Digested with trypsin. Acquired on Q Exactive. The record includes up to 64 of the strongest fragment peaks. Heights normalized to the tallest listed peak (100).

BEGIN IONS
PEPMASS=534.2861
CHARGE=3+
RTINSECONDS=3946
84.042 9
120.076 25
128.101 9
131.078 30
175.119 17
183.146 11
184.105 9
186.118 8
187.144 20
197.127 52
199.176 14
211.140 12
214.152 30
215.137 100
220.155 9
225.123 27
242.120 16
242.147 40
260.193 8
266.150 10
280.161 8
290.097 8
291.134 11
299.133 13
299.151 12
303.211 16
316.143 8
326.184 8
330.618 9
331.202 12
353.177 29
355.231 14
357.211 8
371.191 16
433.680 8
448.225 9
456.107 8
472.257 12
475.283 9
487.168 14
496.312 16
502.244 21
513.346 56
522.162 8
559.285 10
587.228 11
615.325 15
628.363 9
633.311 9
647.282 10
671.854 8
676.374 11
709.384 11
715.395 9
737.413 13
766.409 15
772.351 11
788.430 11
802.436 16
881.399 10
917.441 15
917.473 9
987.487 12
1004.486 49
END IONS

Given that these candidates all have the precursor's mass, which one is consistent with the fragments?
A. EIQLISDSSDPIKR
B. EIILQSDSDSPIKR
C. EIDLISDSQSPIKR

Candidate A: EIQLISDSSDPIKR.

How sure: 99%
Marked peaks:
m/z 84.042: immonium E-H2O
m/z 175.119: y1
m/z 215.137: a2
m/z 225.123: b2-H2O
m/z 290.097: SDS internal
m/z 303.211: y2
m/z 353.177: b3-H2O
m/z 355.231: IQL internal
m/z 371.191: b3
m/z 496.312: y4-NH3
m/z 513.346: y4
m/z 559.285: y10²⁺
m/z 628.363: y5
m/z 715.395: y6
m/z 802.436: y7
m/z 917.473: y8
m/z 987.487: y9-NH3
m/z 1004.486: y9